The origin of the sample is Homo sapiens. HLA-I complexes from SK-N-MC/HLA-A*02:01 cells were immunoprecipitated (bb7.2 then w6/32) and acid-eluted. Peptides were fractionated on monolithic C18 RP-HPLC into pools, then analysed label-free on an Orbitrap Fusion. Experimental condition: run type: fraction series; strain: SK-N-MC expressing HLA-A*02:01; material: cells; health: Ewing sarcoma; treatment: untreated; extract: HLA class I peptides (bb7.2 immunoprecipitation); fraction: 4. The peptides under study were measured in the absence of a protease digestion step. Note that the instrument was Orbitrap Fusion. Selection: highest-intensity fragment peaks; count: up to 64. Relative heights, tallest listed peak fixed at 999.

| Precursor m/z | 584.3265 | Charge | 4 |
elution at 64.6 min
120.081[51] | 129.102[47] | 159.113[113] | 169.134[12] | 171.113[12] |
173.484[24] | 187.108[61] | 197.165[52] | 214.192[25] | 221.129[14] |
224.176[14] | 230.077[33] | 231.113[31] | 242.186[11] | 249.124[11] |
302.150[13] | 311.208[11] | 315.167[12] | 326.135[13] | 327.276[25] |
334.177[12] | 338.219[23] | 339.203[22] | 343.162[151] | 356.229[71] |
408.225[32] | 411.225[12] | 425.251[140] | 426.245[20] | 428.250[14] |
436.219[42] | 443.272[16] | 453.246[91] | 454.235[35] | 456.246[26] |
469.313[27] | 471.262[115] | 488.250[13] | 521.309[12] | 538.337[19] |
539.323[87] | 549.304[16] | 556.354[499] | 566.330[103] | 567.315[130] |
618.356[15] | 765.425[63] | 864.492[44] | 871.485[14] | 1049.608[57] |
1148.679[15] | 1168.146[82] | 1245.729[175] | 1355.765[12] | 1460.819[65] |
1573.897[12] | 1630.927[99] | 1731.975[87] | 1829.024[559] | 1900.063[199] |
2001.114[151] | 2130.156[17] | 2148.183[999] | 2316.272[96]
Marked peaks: 2148.183 y20, 1829.024 y17, 1900.063 y18, 1245.729 y11, 2001.114 y19, 159.113 a2, 566.330 y10-NH3++, 1630.927 y15, 1731.975 y16, 1460.819 y13, 765.425 y6, 187.108 b2, 1049.608 y9, 120.081 Imm-F, 864.492 y7, 231.113 internal FT-H2O, 456.246 internal PTGIS, 2130.156 y20-H2O, 618.356 y5, 1148.679 y10, 221.129 internal FT-CO, 488.250 b5-H2O, 334.177 b3, 171.113 internal GI, 1573.897 y14, 249.124 internal FT
Match: SVFTAPTGISQPVGKVFVEKSR
Estimated probability: 0.99
Mods: none
Bond coverage: 14 of 21
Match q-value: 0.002
Source protein: Transmembrane protein 237 (TMEM237, Q96Q45)
Position in protein: 164-185